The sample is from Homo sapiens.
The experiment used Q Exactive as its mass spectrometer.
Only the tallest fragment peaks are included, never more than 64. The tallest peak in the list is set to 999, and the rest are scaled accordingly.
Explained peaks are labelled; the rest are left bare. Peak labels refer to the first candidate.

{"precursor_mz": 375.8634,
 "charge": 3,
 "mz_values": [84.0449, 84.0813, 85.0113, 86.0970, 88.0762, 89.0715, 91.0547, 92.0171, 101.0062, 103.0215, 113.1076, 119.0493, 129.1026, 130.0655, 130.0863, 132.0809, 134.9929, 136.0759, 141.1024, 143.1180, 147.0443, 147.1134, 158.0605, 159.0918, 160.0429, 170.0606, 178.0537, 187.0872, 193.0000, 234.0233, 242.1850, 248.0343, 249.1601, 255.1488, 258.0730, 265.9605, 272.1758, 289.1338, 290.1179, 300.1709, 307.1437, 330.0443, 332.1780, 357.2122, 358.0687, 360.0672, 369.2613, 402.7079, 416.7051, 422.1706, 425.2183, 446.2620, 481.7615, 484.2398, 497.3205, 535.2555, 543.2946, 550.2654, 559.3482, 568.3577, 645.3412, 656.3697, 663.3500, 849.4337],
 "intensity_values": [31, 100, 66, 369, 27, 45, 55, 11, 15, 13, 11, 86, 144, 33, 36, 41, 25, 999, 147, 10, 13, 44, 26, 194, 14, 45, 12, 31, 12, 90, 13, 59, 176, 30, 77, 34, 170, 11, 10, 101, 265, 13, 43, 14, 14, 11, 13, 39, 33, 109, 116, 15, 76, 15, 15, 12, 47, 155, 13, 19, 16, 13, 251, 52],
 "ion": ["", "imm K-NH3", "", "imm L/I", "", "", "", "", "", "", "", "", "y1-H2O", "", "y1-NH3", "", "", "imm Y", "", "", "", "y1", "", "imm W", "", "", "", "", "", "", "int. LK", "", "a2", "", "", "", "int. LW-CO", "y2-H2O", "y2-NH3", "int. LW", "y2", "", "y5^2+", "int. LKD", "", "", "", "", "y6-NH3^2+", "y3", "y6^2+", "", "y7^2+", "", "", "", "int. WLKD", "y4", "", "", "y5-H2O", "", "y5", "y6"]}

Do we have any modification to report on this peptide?
Yes, record carbamidomethylation on C7.

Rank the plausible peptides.
1. YLWLKDC(cam)K, probability 99%

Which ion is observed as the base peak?
Assignment for m/z 136.0759: imm Y, i.e. the immonium ion of tyrosine.

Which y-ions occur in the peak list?
y1, y2, y3, y4, y5, y6 and y7.

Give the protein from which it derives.
Lamina-associated polypeptide 2, isoform alpha (TMPO, P42166), residues 652 to 659.

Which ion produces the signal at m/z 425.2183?
The peak at m/z 425.2183 is the ion y6^2+, which here means the last 6 residues (WLKDCK), charge 2+.